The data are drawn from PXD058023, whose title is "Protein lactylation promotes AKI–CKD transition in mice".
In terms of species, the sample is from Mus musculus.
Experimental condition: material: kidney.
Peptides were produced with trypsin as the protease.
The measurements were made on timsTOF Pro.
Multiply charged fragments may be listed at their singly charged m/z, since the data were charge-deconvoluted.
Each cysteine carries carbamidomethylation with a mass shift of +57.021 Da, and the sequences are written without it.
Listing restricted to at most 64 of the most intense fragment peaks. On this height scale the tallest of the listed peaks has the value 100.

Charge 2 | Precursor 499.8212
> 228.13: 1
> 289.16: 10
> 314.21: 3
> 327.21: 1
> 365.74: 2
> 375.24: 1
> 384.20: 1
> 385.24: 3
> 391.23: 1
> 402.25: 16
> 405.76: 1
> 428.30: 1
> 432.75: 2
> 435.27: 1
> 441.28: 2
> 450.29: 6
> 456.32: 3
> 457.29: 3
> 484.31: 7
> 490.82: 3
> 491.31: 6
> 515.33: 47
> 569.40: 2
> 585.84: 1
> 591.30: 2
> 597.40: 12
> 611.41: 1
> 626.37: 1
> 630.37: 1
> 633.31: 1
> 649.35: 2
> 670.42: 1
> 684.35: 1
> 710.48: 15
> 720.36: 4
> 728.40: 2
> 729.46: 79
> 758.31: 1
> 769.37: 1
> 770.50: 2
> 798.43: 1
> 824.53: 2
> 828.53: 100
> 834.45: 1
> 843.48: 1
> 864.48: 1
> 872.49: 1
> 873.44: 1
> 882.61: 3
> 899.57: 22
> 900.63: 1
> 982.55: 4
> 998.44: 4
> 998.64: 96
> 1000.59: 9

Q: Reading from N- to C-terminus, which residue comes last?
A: Arginine (R).

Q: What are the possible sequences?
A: VAVK(hib)ILNR - 90%

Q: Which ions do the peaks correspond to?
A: 289.16 -> y2, 402.25 -> y3, 515.33 -> y4, 729.46 -> y5, 828.53 -> y6, 899.57 -> y7, 450.29 -> y7 2+, 484.31 -> b4, 597.40 -> b5, 710.48 -> b6, 824.53 -> b7, 456.32 -> a4, 569.40 -> a5, 490.82 -> parent-H2O 2+, 491.31 -> parent-NH3 2+, 998.64 -> parent, 314.21 -> int. VK(hib), 385.24 -> int. AVK(hib)

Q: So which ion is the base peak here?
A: Assignment for m/z 828.53: y6, i.e. the last 6 residues (VKILNR), charge 1+.

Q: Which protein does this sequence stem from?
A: 5'-AMP-activated protein kinase catalytic subunit alpha-2 (Prkaa2, Q8BRK8), residues 42 to 49; the same sequence is also encoded elsewhere (other genes: 1).

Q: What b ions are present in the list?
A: b4, b5, b6 and b7.